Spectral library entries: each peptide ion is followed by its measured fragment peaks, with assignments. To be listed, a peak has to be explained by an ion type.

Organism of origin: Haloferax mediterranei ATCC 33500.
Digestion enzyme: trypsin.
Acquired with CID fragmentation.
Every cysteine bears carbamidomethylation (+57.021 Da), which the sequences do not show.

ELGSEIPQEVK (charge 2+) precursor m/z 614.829
70.063, 190 Imm-P
72.079, 96 Imm-V
147.113, 179 y1
215.138, 413 a2
225.122, 284 b2-H2O
243.132, 228 b2
246.179, 414 y2
369.176, 204 b4-H2O
498.213, 256 b5-H2O
583.310, 193 y5-NH3
600.336, 1000 y5
611.302, 313 b6-H2O
713.421, 524 y6
986.518, 415 y9
Estimated confidence: high, 99%